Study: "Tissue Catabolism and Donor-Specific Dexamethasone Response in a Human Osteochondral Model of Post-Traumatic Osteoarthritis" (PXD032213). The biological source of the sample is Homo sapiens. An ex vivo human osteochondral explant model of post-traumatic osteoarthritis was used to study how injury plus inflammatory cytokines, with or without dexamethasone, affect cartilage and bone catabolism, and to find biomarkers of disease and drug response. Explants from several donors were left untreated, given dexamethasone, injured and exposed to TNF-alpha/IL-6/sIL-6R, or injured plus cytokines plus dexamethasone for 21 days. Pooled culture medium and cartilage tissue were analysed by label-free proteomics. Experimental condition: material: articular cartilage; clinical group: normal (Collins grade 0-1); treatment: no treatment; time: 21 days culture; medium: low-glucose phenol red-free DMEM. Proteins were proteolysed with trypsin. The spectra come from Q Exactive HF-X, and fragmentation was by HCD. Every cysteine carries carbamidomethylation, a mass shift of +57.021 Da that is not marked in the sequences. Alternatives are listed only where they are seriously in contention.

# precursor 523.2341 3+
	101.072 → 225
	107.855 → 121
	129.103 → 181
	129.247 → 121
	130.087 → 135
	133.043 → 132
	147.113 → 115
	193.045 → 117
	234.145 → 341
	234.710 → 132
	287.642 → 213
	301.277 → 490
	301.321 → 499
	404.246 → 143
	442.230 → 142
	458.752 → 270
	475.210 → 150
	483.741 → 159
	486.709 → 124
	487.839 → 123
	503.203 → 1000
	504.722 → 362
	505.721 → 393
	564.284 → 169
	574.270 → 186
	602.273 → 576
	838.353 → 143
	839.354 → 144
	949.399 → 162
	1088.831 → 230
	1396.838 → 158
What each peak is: 503.203 b4, 602.273 b5, 234.145 y2, 101.072 Imm-Q, 129.103 y1-H2O, 564.284 y5, 475.210 a4, 839.354 y7 13C, 838.353 y7, 130.087 y1-NH3, 133.043 a1, 147.113 y1
Peptide: CRDAVQNCCGISK [high]
Mods: only the fixed ones
Theoretical neutral mass: 1566.6701 Da
Precursor error: +6.6 ppm
Bonds covered: 6 of 12
Protein match: Cartilage intermediate layer protein 1 (CILP, O75339)
Protein positions: 447-459
Taxon: Homo sapiens
Precursor neutral mass: 1566.680 Da